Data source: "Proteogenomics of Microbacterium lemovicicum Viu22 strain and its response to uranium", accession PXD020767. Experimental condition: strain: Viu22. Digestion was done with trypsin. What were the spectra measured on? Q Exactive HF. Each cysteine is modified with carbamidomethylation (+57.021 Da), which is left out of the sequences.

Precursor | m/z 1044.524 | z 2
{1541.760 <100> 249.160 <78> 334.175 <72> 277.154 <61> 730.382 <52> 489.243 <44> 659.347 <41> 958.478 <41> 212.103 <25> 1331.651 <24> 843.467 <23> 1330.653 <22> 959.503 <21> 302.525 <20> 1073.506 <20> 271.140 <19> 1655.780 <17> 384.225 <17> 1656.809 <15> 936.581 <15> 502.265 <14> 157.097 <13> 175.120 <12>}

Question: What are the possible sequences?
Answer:
- YLGVNPNGSLDDIAGLANER: confident, 99%

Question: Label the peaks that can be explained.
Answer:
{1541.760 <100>[y15] 249.160 <78>[a2] 334.175 <72>[b3] 277.154 <61>[b2] 730.382 <52>[y7] 489.243 <44>[y4] 659.347 <41>[y6] 958.478 <41>[y9] 212.103 <25>[int(NP)] 1331.651 <24>[y13 isotope] 843.467 <23>[y8] 1330.653 <22>[y13] 959.503 <21>[?] 302.525 <20>[?] 1073.506 <20>[y10] 271.140 <19>[int(GVN)] 1655.780 <17>[y16] 384.225 <17>[int(LGVN)] 1656.809 <15>[?] 936.581 <15>[?] 502.265 <14>[?] 157.097 <13>[int(GV)] 175.120 <12>[y1]}

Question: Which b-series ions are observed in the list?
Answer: b2 and b3.

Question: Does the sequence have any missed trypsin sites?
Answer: None were missed.

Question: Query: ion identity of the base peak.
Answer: What appears at m/z 1541.760 is y15, namely the last 15 residues (PNGSLDDIAGLANER), charge 1+.